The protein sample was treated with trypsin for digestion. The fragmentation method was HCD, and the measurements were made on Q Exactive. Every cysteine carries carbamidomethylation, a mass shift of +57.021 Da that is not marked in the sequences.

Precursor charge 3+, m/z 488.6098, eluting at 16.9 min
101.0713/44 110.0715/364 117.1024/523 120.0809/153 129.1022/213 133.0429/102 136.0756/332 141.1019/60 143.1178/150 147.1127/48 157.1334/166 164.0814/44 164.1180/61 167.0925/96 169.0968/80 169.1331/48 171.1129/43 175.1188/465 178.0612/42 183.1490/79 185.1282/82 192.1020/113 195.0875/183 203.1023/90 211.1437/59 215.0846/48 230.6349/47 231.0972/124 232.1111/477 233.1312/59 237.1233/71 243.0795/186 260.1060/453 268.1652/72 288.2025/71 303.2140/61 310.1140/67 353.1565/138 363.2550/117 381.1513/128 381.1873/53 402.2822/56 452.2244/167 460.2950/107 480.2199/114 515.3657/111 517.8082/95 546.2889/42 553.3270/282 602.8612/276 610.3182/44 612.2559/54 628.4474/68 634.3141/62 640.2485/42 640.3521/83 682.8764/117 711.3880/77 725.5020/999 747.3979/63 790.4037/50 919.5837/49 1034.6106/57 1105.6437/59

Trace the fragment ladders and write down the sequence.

The 3+ precursor ion, m/z 488.6098, has neutral mass 1462.808 Da.

y series from the C-terminal end, starting value H2O + H+ (19.018):
y1 175.1188: +156.1010 = R
y2 303.2140: +128.0952 = K
y3 402.2822: +99.0682 = V
y4 515.3657: +113.0835 = L/I
y5 628.4474: +113.0817 = L/I
y6 725.5020: +97.0546 = P
y8 919.5837: +194.0817 = a gap that may be G + H (this step gives no order)
y9 1034.6106: +115.0269 = D
y10 1105.6437: +71.0331 = A
Subtract the last y ion from the whole peptide (MH+): 358.17 = an open gap

So far the sequence reads <358.17>AD<194.0817>PLLVKR, with masses in place of the unread parts. Each L may be isoleucine.

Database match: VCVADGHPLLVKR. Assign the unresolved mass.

Gap 358.17 -> VC[Carbamidomethyl]V (358.167)
Gap 194.0817 -> GH (194.080)
Whole peptide: calculated 1462.808 Da, measured 1462.808.

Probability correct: 99%
Labelled peaks: immonium H at 110.0715; immonium C(cam) at 133.0429; internal VA-28 at 143.1178; internal GH-28 at 167.0925; internal VA at 171.1129; y1 at 175.1188; internal PL-28 at 183.1490; internal GH at 195.0875; internal PL at 211.1437; a2 at 232.1111; b2 at 260.1060; y2 at 303.2140; internal DGH at 310.1140; y6^2 at 363.2550; internal ADGH at 381.1513; y3 at 402.2822; y8^2 at 460.2950; y4 at 515.3657; y9^2 at 517.8082; y10^2 at 553.3270; y11^2 at 602.8612; y5 at 628.4474; y12^2 at 682.8764; y6 at 725.5020; y8 at 919.5837; y9 at 1034.6106; y10 at 1105.6437